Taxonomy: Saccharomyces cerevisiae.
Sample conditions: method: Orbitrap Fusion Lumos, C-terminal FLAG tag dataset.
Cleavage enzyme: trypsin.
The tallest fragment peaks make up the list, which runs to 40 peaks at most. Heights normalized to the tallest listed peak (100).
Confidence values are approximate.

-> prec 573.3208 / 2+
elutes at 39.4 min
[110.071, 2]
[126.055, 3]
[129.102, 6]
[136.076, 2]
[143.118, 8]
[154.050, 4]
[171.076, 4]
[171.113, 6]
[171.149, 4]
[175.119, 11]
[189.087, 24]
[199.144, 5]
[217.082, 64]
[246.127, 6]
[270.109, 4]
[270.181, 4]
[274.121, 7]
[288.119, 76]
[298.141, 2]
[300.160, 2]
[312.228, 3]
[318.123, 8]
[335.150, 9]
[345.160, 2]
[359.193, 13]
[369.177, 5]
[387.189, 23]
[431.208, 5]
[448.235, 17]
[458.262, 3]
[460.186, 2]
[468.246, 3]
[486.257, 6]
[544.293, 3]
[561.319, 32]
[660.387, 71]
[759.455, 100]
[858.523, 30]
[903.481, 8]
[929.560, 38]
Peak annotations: 175.12 -> y1 +R, 335.15 -> y2 +C[+57.0215], 448.24 -> y3 +L, 561.32 -> y4 +L, 660.39 -> y5 +V, 759.46 -> y6 +V, 858.52 -> y7 +V, 929.56 -> y8 +A, 217.08 -> b2 +SE, 288.12 -> b3 +A, 387.19 -> b4 +V, 486.26 -> b5 +V, 318.12 -> y2-NH3, 431.21 -> y3-NH3, 544.29 -> y4-NH3, 270.11 -> b3-H2O, 369.18 -> b4-H2O, 468.25 -> b5-H2O, 189.09 -> a2, 359.19 -> a4, 458.26 -> a5, 143.12 -> int AV-CO, 171.11 -> int AV, 171.15 -> int VV-CO, 199.14 -> int VV, 246.13 -> int LC[+57.0215]-CO, 270.18 -> int AVV, 274.12 -> int LC[+57.0215], 312.23 -> int VVL
Proposed sequence: SEAVVVLLC[+57.0215]R (prob. 99%)
PTMs: carbamidomethylation on C9 | Elemental formula: C49H88N14O15S | Error: -0.3 ppm | Observed mass: 1144.627 Da